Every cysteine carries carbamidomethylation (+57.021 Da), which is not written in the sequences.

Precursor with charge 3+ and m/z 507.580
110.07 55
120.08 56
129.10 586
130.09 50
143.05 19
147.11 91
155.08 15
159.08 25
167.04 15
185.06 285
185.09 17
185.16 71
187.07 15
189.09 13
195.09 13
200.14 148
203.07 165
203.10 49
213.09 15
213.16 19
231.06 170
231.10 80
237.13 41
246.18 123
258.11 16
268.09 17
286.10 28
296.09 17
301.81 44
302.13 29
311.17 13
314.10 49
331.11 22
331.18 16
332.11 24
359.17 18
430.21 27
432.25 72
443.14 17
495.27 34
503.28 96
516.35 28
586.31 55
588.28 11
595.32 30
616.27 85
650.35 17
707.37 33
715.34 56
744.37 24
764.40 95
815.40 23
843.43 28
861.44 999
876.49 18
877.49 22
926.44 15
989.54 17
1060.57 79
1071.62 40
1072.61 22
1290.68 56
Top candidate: DDTEAKPGGFAGEVK [confident]
PTMs: none | Chemical formula: C65H101N17O25 | Neutral mass: 1519.718 Da
Peak annotations: 120.08 is imm F; 129.10 is y(1)-H2O; 130.09 is y(1)-NH3; 147.11 is y(1); 155.08 is int(PG); 159.08 is int(GE-CO); 187.07 is int(GE); 200.14 is int(AK); 203.07 is a(2); 203.10 is int(TE-CO); 213.09 is int(TE-H2O); 231.06 is b(2); 231.10 is int(TE); 246.18 is y(2); 258.11 is int(AGE); 302.13 is int(TEA); 314.10 is b(3)-H2O; 332.11 is b(3); 359.17 is int(PGGF); 430.21 is int(PGGFA); 432.25 is y(4); 443.14 is b(4)-H2O; 495.27 is y(10)++; 503.28 is y(5); 586.31 is y(12)-H2O++; 595.32 is y(12)++; 650.35 is y(6); 707.37 is y(7); 764.40 is y(8); 843.43 is y(9)-H2O; 861.44 is y(9); 989.54 is y(10); 1290.68 is y(13)

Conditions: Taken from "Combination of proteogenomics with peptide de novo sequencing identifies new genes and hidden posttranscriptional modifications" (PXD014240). Species sampled: Sordaria macrospora. The digesting enzyme was trypsin.